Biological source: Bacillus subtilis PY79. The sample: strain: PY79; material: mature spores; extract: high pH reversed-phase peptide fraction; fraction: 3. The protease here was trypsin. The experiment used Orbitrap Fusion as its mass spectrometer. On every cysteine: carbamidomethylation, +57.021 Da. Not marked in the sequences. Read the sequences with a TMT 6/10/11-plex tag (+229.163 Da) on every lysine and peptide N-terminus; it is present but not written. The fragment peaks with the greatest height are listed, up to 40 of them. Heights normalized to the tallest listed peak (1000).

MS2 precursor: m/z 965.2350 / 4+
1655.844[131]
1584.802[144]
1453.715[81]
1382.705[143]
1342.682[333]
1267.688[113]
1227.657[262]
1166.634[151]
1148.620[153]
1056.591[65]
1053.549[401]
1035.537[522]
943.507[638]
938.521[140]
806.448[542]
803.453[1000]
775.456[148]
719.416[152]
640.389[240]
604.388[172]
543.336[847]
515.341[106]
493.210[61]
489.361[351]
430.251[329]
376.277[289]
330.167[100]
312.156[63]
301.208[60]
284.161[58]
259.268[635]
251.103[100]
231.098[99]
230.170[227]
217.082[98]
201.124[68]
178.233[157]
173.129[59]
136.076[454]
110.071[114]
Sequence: AELPYYSLTDYDTLTEVALENGNIHSDDLK [0.90]
Molecular formula: C166[13C]8H267N37[15N]2O59 | Calculated mass: 3856.9300 Da | Precursor error: -5.0 ppm | Share of listed intensity explained: 83% | Bonds covered: 17 of 29 | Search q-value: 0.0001 | Protein match: Orotate phosphoribosyltransferase (pyrE, P25972) | Residues: 170-199 | Taxon: Bacillus subtilis | Residues the ladder does not order: Y6-S7, Y11-N21, G22-N23
Peak assignments: Imm-H at 110.071; Imm-Y at 136.076; int(SL-CO) at 173.129; int(SL) at 201.124; int(TD) at 217.082; tag ion at 230.170; int(TE) at 231.098; int(YS) at 251.103; b1 at 301.208; int(LTD-H2O) at 312.156; int(LTD) at 330.167; y1 at 376.277; b2 at 430.251; y2 at 489.361; a3 at 515.341; b3 at 543.336; y3 at 604.388; b4 at 640.389; y4 at 719.416; a5 at 775.456; b5 at 803.453; y5 at 806.448; y6 at 943.507; b7-H2O at 1035.537; b7 at 1053.549; y7 at 1056.591; b8-H2O at 1148.620; b8 at 1166.634; y9 at 1227.657; b9 at 1267.688; b10 at 1382.705; y11-NH3 at 1453.715